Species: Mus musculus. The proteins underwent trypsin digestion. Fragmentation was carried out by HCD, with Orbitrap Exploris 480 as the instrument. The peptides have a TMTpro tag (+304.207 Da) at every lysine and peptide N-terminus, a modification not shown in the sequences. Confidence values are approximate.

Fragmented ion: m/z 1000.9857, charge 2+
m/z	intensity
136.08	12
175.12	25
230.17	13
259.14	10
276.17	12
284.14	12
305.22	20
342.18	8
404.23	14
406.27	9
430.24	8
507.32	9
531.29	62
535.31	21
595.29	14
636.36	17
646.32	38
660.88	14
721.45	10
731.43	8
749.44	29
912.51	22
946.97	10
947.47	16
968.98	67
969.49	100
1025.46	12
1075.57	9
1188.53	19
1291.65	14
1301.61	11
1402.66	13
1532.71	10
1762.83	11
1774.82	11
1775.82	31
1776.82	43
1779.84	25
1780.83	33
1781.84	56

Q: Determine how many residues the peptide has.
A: Residue count: 14.

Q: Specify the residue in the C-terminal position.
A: R, arginine.

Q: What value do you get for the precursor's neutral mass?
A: The calculation (m/z − 1.00728) × 2 returns 1999.957 Da.

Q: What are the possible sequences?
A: TETLYYTDDTAM[Oxidation]TR (confident)

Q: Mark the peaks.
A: 136.08 Y immonium; 175.12 y1; 259.14 y2-NH3; 276.17 y2; 305.22 whole tag; 406.27 b1; 430.24 y4-CH4SO; 507.32 a2; 531.29 y5-CH4SO; 535.31 b2; 595.29 y5; 636.36 b3; 646.32 y6-CH4SO; 721.45 a4; 731.43 b4-H2O; 749.44 b4; 912.51 b5; 968.98 parent-CH4SO(2+); 969.49 parent-CH4SO(2+) 13C; 1025.46 y9-CH4SO; 1075.57 b6; 1188.53 y10-CH4SO; 1291.65 b8; 1301.61 y11-CH4SO; 1402.66 y12-CH4SO

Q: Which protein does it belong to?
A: ADP-ribosylhydrolase ARH3 (Adprs, Q8CG72), residues 76 to 89.

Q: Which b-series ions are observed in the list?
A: b1, b2, b3, b4, b5, b6 and b8.